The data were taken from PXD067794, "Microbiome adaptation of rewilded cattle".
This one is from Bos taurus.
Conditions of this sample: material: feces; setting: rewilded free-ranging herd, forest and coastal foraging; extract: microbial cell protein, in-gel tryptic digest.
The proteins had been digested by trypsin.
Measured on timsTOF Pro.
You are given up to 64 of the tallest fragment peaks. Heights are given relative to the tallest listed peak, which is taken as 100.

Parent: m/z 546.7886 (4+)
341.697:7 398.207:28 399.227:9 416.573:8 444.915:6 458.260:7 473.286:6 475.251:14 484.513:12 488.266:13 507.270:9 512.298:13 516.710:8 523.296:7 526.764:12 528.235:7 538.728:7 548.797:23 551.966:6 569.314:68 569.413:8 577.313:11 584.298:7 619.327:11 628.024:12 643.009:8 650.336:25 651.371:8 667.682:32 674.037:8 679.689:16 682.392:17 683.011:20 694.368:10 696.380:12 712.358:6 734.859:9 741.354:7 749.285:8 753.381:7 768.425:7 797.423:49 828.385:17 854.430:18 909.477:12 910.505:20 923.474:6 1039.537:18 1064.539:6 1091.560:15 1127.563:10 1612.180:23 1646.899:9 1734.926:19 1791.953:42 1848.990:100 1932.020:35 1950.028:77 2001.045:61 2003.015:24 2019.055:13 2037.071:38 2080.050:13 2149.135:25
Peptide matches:
- FSTGGSNRPAIWIDLGIHSR (0.99)
Modifications: none; Monoisotopic mass: 2183.1236 Da; Intensity explained: 47%; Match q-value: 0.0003; From protein: Carboxypeptidase A1 (CPA1, P00730); Measured neutral mass: 2183.125 Da
Assigned peaks: 341.697 -> y6 2+, 512.298 -> y4, 548.797 -> y9 2+, 569.314 -> y5, 679.689 -> y19 3+, 682.392 -> y6, 694.368 -> b13 2+, 797.423 -> y7, 910.505 -> y8, 1734.926 -> y15, 1791.953 -> y16, 1848.990 -> y17, 1932.020 -> y18-H2O, 1950.028 -> y18, 2019.055 -> y19-H2O, 2037.071 -> y19